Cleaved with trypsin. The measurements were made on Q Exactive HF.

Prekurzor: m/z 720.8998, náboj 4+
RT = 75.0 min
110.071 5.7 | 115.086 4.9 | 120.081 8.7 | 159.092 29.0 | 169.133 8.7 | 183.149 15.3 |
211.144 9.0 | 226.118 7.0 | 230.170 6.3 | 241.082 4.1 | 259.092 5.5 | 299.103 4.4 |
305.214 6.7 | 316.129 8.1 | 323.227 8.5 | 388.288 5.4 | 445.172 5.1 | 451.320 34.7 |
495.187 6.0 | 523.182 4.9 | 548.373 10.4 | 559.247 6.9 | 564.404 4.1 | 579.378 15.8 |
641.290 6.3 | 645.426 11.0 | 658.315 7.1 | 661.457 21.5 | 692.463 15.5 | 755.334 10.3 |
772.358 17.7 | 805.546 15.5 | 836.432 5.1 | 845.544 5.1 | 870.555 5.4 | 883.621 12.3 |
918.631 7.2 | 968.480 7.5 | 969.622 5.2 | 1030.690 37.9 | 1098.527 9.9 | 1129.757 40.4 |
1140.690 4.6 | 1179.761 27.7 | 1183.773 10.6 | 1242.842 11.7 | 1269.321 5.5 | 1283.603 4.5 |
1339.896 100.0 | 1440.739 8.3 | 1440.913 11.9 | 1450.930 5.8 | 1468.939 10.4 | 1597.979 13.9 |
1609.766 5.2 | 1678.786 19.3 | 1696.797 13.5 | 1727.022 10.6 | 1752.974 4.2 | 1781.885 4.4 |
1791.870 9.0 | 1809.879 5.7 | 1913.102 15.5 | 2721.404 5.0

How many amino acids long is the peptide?
A total of 20 residues.

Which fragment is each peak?
imm F at 120.081, imm W at 159.092, int(PI-28) at 183.149, int(PI) at 211.144, int(EE-18) at 241.082, int(EE) at 259.092, whole tag at 305.214, int(WE) at 316.129, int(WEE) at 445.172, y1 at 451.320, b6 at 559.247, b7-17 at 641.290, b7 at 658.315, b8-17 at 755.334, b8 at 772.358, y2 at 883.621, b10 at 968.480, y3 at 1030.690, y4 at 1129.757, y5 at 1242.842, b12 at 1283.603, y6 at 1339.896, y7-18 at 1450.930, y7 at 1468.939, y8 at 1597.979, y9 at 1727.022, y10 at 1913.102

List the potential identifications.
TSQGNAVNPVWEEEPIVFK(tmtpro)K(tmtpro) 0.99